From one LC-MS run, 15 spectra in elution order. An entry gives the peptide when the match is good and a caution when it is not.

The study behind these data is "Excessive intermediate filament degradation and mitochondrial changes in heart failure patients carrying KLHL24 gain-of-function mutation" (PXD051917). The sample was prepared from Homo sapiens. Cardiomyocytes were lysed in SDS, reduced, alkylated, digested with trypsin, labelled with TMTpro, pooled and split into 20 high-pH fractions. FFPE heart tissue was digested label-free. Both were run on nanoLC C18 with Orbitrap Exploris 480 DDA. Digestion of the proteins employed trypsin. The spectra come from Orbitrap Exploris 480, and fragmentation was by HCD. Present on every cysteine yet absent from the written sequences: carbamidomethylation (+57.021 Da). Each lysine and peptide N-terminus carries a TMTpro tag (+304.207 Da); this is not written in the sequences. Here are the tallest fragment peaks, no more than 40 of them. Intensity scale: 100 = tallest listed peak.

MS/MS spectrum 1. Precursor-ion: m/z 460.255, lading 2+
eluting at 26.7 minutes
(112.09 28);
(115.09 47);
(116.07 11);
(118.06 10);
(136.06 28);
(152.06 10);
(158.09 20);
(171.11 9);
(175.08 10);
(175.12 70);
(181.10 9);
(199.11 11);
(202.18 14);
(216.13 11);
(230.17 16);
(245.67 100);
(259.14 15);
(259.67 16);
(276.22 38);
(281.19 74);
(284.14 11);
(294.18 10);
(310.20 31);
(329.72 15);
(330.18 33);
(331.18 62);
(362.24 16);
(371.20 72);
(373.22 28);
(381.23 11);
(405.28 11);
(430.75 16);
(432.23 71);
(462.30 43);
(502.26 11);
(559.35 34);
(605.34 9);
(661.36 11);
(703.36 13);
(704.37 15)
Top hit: no peptide assigned

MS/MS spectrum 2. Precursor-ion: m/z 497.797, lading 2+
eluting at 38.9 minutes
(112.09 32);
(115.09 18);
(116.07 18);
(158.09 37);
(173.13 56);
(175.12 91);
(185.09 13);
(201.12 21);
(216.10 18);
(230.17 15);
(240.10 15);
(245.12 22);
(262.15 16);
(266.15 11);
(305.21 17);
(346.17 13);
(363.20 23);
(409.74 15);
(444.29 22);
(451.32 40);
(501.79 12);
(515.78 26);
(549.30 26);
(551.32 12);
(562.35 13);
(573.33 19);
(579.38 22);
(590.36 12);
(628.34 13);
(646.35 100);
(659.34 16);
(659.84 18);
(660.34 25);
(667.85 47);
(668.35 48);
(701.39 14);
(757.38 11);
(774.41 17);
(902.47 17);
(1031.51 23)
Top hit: unassigned
Part of the spectrum fits: REQQPSVTSR, charge 3, m/z 497.95; its peaks: 175.12 = y1+, 262.15 = y2+, 363.20 = y3+, 549.30 = y5+, 590.36 = b2+, 646.35 = y6+, 774.41 = y7+, 902.47 = y8+, 1031.51 = y9+

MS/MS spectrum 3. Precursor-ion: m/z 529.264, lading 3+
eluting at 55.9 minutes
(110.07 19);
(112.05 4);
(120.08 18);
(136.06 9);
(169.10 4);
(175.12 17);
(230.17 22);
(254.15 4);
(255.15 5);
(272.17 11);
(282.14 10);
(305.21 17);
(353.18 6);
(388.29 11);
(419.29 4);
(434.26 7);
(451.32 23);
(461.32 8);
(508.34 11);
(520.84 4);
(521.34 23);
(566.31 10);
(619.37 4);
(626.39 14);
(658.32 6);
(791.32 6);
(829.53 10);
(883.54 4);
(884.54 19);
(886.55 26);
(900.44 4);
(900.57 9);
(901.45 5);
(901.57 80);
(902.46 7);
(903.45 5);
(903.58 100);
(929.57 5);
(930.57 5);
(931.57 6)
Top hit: SSSFSQGEAEPR
Assignment confidence: 90%
Lower-ranked matches: nothing close
Elemental formula: C60[13C]7H105N17[15N]2O25
Monoisotopic mass: 1584.7705 Da
Matched intensity: 15%
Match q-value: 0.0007
Organism: Homo sapiens
Residues the ladder does not order: S1-S3, F4-Q6, G7-E10
Matched peaks: 120.08 = imm. F, 175.12 = y1+, 255.15 = y2-NH3+, 272.17 = y2+, 305.21 = cleaved tag, 566.31 = b3+, 658.32 = y6+

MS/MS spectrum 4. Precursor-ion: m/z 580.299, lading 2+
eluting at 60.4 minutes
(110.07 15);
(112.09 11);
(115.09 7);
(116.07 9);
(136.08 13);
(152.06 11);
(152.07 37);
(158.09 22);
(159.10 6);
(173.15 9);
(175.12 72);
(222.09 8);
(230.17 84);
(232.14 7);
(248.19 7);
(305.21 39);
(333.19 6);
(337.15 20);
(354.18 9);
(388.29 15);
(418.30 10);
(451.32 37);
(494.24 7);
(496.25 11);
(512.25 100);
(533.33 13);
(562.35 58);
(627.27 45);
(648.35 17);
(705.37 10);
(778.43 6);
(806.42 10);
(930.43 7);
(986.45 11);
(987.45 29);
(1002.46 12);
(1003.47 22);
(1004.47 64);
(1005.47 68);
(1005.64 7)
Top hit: unassigned

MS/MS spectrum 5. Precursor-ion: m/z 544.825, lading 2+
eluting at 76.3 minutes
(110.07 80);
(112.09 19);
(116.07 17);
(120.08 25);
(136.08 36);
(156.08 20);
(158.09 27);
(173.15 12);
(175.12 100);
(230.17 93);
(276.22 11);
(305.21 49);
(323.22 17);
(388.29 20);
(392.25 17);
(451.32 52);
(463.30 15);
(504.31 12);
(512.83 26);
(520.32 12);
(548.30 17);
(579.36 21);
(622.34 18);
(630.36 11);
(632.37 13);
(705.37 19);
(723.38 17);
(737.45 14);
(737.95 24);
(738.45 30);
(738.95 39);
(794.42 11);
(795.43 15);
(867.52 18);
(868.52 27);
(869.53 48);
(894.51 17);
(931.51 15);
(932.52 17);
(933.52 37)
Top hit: none found

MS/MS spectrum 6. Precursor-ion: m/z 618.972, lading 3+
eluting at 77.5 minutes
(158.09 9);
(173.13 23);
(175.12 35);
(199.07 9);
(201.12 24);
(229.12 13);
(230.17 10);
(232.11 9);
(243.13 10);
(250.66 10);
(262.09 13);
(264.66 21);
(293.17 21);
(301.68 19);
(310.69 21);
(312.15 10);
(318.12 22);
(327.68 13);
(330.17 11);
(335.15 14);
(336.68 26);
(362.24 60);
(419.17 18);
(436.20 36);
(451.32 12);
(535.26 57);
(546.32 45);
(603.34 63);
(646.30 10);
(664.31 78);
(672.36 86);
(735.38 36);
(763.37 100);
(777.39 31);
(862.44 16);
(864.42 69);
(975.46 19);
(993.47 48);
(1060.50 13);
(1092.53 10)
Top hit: GPSGCVESLEVTCR
Assignment confidence: 99%
Lower-ranked matches: nothing close
Elemental formula: C69[13C]7H128N20[15N]2O27S2
Monoisotopic mass: 1853.8936 Da
Matched intensity: 78%
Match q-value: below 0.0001
Organism: Homo sapiens
Residues the ladder does not order: P2-S3
Matched peaks: 158.09 = y1-NH3+, 173.13 = int(SL-CO), 175.12 = y1+, 201.12 = int(SL), 229.12 = int(VE), 243.13 = int(LE), 262.09 = int(TC), 312.15 = int(ESL-H2O), 318.12 = y2-NH3+, 330.17 = int(ESL), 335.15 = y2+, 362.24 = b1+, 419.17 = y3-NH3+, 436.20 = y3+, 535.26 = y4+, 546.32 = b3+, 603.34 = b4+, 646.30 = y5-H2O+, 664.31 = y5+, 735.38 = a5+, 763.37 = b5+, 777.39 = y6+, 862.44 = b6+, 864.42 = y7+, 975.46 = y8-H2O+, 993.47 = y8+, 1060.50 = b8-H2O+, 1092.53 = y9+

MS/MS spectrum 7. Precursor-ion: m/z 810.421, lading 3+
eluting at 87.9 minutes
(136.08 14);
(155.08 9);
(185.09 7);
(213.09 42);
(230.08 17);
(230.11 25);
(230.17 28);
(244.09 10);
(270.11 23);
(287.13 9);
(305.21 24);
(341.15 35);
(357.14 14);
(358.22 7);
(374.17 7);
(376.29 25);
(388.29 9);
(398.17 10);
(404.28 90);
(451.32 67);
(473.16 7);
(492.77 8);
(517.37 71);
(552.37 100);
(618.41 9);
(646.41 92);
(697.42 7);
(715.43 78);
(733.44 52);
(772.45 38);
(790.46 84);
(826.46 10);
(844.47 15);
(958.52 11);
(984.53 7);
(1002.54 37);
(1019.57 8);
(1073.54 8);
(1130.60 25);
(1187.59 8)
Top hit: no confident match

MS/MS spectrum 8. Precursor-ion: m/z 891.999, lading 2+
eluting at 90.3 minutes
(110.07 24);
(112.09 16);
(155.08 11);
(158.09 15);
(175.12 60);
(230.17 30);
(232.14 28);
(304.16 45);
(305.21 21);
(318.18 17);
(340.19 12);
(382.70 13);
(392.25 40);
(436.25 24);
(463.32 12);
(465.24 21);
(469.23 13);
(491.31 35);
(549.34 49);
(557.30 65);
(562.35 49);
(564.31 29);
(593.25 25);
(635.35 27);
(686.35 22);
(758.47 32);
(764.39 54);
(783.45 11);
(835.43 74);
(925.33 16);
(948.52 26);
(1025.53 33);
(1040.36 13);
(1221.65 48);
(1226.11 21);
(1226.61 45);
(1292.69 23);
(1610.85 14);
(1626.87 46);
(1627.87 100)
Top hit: SVAPVPLEEPVEGR
Assignment confidence: 99%
Lower-ranked matches: nothing close
Elemental formula: C73[13C]7H132N18[15N]2O25
Monoisotopic mass: 1781.9848 Da
Matched intensity: 42%
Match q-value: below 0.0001
Organism: Homo sapiens
Residues the ladder does not order: P4-V5, P6-E8, P10-E12
Matched peaks: 112.09 = imm. R-NH3, 158.09 = y1-NH3+, 175.12 = y1+, 232.14 = y2+, 305.21 = cleaved tag, 340.19 = int(PLE), 392.25 = b1+, 463.32 = a2+, 469.23 = int(PLEE), 491.31 = b2+, 557.30 = y5+, 562.35 = b3+, 686.35 = y6+, 758.47 = b5+, 1025.53 = y9+, 1221.65 = y11+, 1292.69 = y12+
Looks chimeric with: CVAEALLCNGQDDCGDSSDER, charge 3, m/z 892.38; its peaks: 304.16 = y2+, 564.31 = b2+, 593.25 = y5+, 635.35 = b3+, 764.39 = b4+, 835.43 = b5+, 925.33 = y8+, 948.52 = b6+, 1040.36 = y9+

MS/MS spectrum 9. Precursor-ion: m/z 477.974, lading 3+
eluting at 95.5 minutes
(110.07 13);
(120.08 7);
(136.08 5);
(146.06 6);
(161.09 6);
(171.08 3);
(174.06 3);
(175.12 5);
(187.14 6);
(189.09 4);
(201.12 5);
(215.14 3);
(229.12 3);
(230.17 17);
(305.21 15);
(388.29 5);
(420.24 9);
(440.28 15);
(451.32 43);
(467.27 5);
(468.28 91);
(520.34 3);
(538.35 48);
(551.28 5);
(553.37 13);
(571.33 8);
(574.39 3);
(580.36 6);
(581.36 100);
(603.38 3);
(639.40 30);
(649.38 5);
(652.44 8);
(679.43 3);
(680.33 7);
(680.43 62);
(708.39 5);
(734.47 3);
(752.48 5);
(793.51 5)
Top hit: YIVLTSK
Assignment confidence: 99%
Lower-ranked matches: nothing close
Elemental formula: C55[13C]14H116N10[15N]4O17
Monoisotopic mass: 1430.8994 Da
Matched intensity: 79%
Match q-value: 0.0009
Organism: Homo sapiens
Residues the ladder does not order: none
Matched peaks: 136.08 = imm. Y, 161.09 = int(TS-CO), 171.08 = int(TS-H2O), 187.14 = int(LT-CO), 189.09 = int(TS), 215.14 = int(LT), 305.21 = cleaved tag, 440.28 = a1+, 451.32 = y1+, 468.28 = b1+, 520.34 = y2-H2O+, 538.35 = y2+, 553.37 = a2+, 581.36 = b2+, 639.40 = y3+, 652.44 = a3+, 680.43 = b3+, 734.47 = y4-H2O+, 752.48 = y4+, 793.51 = b4+

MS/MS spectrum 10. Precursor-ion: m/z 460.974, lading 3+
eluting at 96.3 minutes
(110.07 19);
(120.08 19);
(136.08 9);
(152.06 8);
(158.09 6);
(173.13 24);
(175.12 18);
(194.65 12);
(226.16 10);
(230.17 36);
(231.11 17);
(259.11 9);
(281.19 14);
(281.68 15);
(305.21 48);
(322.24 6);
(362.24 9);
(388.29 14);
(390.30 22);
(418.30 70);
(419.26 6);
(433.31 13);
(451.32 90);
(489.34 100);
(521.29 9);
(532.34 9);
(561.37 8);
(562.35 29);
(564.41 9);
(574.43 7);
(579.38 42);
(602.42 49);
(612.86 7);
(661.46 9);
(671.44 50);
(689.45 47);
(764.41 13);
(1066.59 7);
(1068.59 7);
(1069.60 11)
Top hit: IALSIQK
Assignment confidence: 90%
Lower-ranked matches: nothing close
Elemental formula: C51[13C]14H115N11[15N]4O16
Monoisotopic mass: 1379.8997 Da
Matched intensity: 67%
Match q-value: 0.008
Organism: Homo sapiens
Residues the ladder does not order: none
Matched peaks: 226.16 = y1++, 281.68 = y2-NH3++, 305.21 = cleaved tag, 390.30 = a1+, 418.30 = b1+, 433.31 = y1-H2O+, 451.32 = y1+, 489.34 = b2+, 561.37 = y2-H2O+, 562.35 = y2-NH3+, 574.43 = a3+, 579.38 = y2+, 602.42 = b3+, 661.46 = a4+, 671.44 = b4-H2O+, 689.45 = b4+

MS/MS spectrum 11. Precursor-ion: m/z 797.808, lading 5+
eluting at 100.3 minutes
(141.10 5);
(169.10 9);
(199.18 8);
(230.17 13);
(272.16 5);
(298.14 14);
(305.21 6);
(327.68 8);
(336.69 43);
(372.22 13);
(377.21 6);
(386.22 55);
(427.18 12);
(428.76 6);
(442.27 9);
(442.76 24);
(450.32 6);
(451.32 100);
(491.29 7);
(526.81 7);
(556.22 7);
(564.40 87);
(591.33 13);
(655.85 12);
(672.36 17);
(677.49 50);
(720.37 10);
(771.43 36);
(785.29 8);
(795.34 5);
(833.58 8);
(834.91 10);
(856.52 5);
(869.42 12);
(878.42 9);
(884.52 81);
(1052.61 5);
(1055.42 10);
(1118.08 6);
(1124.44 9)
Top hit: HTEVLPAEEENDSLGADGTHGAGAMESAAGVLIK
Assignment confidence: 90%
Lower-ranked matches: nothing close
Elemental formula: C157[13C]14H276N42[15N]4O60S
Monoisotopic mass: 3984.0032 Da
Matched intensity: 89%
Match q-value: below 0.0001
Organism: Homo sapiens
Residues the ladder does not order: N11-D12, L14-A29, G30-V31
Matched peaks: 141.10 = int(PA-CO), 169.10 = int(PA), 272.16 = b2++, 298.14 = int(PAE), 305.21 = cleaved tag, 327.68 = b3-H2O++, 336.69 = b3++, 377.21 = b4-H2O++, 386.22 = b4++, 427.18 = int(PAEE), 442.27 = b1+, 442.76 = b5++, 451.32 = y1+, 491.29 = b6++, 526.81 = b7++, 556.22 = int(PAEEE), 564.40 = y2+, 591.33 = b8++, 655.85 = b9++, 672.36 = b3+, 677.49 = y3+, 720.37 = b10++, 771.43 = b4+, 833.58 = y5+, 834.91 = b12++, 856.52 = a5+, 869.42 = b13-H2O++, 878.42 = b13++, 884.52 = b5+, 1052.61 = b7+

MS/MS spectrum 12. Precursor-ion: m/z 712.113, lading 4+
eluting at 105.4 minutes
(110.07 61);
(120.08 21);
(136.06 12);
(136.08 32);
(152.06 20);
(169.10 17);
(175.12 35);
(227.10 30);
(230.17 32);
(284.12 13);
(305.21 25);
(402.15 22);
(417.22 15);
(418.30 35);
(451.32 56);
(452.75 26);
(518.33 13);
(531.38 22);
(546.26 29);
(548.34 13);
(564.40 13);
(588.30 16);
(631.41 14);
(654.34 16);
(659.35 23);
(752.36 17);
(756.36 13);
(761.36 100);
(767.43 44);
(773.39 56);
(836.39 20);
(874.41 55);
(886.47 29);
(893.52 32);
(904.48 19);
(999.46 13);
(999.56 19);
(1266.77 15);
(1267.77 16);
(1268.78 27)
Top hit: DYALHVGDGSSDPEVLLNIENQR
Assignment confidence: 99%
Lower-ranked matches: nothing close
Elemental formula: C116[13C]7H194N32[15N]2O43
Monoisotopic mass: 2844.4215 Da
Matched intensity: 61%
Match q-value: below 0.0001
Organism: Homo sapiens
Residues the ladder does not order: D1-A3, V6-D8, G9-D12, P13-E14, N21-Q22
Matched peaks: 110.07 = imm. H, 136.08 = imm. Y, 175.12 = y1+, 227.10 = int(PE), 305.21 = cleaved tag, 417.22 = y3+, 452.75 = b5++, 546.26 = y4+, 588.30 = b8++, 654.34 = b3+, 659.35 = y5+, 752.36 = b12-H2O++, 756.36 = y6-NH3+, 761.36 = b12++, 767.43 = b4+, 773.39 = y6+, 874.41 = b14++, 886.47 = y7+, 904.48 = b5+, 999.56 = y8+

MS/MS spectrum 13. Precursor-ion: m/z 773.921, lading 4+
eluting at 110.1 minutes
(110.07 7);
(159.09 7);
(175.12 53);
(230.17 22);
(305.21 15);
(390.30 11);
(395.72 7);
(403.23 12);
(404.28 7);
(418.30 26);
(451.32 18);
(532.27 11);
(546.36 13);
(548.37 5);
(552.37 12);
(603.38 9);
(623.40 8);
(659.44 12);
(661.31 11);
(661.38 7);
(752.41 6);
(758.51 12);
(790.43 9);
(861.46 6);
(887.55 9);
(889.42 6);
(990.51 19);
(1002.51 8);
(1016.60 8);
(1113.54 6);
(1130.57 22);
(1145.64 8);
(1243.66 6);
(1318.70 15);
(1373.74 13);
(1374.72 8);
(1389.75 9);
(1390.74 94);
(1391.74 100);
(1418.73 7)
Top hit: VQEEAEILDIQTQTPLNDQATK
Assignment confidence: 90%
Lower-ranked matches: nothing close
Elemental formula: C121[13C]14H224N30[15N]4O47
Monoisotopic mass: 3091.6534 Da
Matched intensity: 17%
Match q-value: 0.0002
Organism: Homo sapiens
Residues the ladder does not order: Q2-E3, I7-Q19
Matched peaks: 305.21 = cleaved tag, 404.28 = b1+, 451.32 = y1+, 552.37 = y2+, 623.40 = y3+, 661.38 = b3+, 752.41 = y11-NH3++, 790.43 = b4+, 861.46 = b5+, 990.51 = b6+
Looks chimeric with: IQLVEEELDR, charge 2, m/z 774.43; its peaks: 175.12 = y1+, 403.23 = y3+, 532.27 = y4+, 546.36 = b2+, 659.44 = b3+, 661.31 = y5+, 758.51 = b4+, 887.55 = b5+, 889.42 = y7+, 1002.51 = y8+, 1016.60 = b6+, 1130.57 = y9+, 1145.64 = b7+

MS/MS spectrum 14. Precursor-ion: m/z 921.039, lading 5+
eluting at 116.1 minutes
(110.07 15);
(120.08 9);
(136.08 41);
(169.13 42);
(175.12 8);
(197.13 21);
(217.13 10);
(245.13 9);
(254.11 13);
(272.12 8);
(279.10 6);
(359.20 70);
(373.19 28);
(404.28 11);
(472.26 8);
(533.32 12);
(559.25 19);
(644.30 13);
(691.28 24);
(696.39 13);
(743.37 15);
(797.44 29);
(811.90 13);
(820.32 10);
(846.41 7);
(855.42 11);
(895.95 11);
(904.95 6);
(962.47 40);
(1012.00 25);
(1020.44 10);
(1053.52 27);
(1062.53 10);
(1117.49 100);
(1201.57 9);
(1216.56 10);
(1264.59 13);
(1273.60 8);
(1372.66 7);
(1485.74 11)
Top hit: VEYTPYEEGLHSVDVTYDGSPVPSSPFQVPVTEGCDPSR
Assignment confidence: 99%
Lower-ranked matches: nothing close
Elemental formula: C197[13C]7H303N47[15N]2O70S
Monoisotopic mass: 4600.1553 Da
Matched intensity: 98%
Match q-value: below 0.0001
Organism: Homo sapiens
Residues the ladder does not order: P5-G9, Y17-D18, G19-S20, P21-Q28, V31-T32, G34-D36, P37-S38
Matched peaks: 110.07 = imm. H, 120.08 = imm. F, 136.08 = imm. Y, 169.13 = int(PV-CO), 175.12 = y1+, 197.13 = int(PV), 217.13 = int(PF-CO), 245.13 = int(PF), 254.11 = int(PSS-H2O), 272.12 = int(PSS), 279.10 = int(YD), 359.20 = y3+, 373.19 = int(PFQ), 404.28 = b1+, 472.26 = int(PFQV), 533.32 = b2+, 559.25 = y10++, 644.30 = int(PSSPFQ), 691.28 = y6+, 696.39 = b3+, 797.44 = b4+, 811.90 = b11++, 820.32 = y7+, 846.41 = b12-H2O++, 855.42 = b12++, 895.95 = b13-H2O++, 904.95 = b13++, 962.47 = b14++, 1012.00 = b15++, 1020.44 = y9+, 1053.52 = b16-H2O++, 1062.53 = b16++, 1117.49 = y10+, 1201.57 = b18++, 1216.56 = y11+, 1264.59 = b20-H2O++, 1273.60 = b20++, 1372.66 = b9+, 1485.74 = b10+

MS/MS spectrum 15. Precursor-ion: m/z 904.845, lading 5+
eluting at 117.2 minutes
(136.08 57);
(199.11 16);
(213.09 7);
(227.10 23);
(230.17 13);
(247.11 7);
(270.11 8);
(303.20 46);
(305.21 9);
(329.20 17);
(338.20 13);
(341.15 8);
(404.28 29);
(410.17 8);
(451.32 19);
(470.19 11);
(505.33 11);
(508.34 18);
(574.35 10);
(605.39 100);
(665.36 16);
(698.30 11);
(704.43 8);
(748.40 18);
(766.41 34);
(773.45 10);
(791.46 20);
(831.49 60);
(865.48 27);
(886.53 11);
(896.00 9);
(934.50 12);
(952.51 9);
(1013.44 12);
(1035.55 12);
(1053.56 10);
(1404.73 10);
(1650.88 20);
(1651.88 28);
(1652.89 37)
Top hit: VTCTVSTPDGAELDVDVVENHDGTFDIYYTAPEPGK
Assignment confidence: 90%
Lower-ranked matches: nothing close
Elemental formula: C186[13C]14H305N43[15N]4O69S
Monoisotopic mass: 4519.1874 Da
Matched intensity: 69%
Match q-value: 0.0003
Organism: Homo sapiens
Residues the ladder does not order: P8-A31, P32-E33
Matched peaks: 136.08 = imm. Y, 199.11 = int(TP), 213.09 = int(PD), 227.10 = int(PE), 270.11 = int(PDG), 303.20 = y3++, 305.21 = cleaved tag, 341.15 = int(PDGA), 404.28 = b1+, 451.32 = y1+, 470.19 = int(PDGAE), 505.33 = b2+, 508.34 = y2+, 605.39 = y3+, 665.36 = b3+, 748.40 = b4-H2O+, 766.41 = b4+, 831.49 = y5+, 865.48 = b5+, 934.50 = b6-H2O+, 952.51 = b6+, 1035.55 = b7-H2O+, 1053.56 = b7+